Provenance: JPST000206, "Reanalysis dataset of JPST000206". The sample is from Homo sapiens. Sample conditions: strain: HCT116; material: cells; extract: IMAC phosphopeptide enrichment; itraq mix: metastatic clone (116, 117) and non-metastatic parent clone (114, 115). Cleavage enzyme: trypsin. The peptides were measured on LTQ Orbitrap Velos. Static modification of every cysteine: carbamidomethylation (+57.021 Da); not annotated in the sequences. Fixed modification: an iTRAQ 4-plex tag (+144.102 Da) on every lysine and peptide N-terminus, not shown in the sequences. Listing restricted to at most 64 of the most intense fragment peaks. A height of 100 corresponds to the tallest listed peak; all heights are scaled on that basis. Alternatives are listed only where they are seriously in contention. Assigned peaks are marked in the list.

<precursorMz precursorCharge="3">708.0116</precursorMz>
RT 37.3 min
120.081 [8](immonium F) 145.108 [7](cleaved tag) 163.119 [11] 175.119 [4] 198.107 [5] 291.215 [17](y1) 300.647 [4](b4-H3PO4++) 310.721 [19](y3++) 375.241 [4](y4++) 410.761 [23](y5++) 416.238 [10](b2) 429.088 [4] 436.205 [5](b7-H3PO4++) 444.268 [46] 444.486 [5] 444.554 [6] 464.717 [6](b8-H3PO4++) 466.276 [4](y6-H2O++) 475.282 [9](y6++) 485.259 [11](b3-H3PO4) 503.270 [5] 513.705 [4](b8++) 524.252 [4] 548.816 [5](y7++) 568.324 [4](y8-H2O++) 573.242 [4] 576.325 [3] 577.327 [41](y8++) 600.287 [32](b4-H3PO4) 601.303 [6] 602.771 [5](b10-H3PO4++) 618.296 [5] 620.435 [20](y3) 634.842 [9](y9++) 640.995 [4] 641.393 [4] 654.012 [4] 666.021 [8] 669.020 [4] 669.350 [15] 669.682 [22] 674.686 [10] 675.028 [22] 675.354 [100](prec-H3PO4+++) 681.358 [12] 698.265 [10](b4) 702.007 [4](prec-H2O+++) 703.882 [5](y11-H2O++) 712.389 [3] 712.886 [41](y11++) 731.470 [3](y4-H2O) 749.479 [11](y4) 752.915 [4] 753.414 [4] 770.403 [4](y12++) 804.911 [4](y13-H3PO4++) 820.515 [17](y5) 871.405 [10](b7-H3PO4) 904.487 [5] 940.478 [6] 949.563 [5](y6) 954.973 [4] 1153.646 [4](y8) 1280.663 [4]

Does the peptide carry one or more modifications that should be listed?
Yes, phosphorylation on S3.

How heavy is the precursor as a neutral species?
From (m/z − 1.00728) × 3 we get 2121.013 Da.

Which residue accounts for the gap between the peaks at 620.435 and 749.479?
Gap: 129.044 | Match: glutamate (E) | Residue mass: 129.043

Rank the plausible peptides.
RDS[Phospho]DGVDGFEAEGKK
Estimated confidence: 0.99

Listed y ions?
y1, y3, y4, y5, y6, y7, y8, y9, y11 and y12.

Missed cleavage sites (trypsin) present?
2; cleavage was missed after R1 and K14.

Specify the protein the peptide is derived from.
Zinc finger RNA-binding protein (ZFR, Q96KR1), residues 1052 to 1066.